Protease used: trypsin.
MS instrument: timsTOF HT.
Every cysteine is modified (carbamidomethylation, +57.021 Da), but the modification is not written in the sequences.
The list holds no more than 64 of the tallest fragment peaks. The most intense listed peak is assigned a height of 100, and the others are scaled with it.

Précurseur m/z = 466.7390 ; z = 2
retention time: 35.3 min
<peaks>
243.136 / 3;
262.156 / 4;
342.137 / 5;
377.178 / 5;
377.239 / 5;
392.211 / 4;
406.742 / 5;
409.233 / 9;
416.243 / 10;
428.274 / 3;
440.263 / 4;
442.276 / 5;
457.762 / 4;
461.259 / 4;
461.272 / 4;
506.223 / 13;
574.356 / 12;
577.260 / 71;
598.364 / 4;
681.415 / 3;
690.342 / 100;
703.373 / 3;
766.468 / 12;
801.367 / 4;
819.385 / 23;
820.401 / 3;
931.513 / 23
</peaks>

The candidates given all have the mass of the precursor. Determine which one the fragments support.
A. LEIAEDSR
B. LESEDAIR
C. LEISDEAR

LEIAEDSR, option A. Totals of matched b and y ions: 7 for A, 3 for B and 4 for C.

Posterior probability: 0.99
Fragment ions:
m/z 262.16: y2
m/z 377.18: y3
m/z 506.22: y4
m/z 577.26: y5
m/z 690.34: y6
m/z 819.39: y7
m/z 243.14: b2
m/z 801.37: y7-18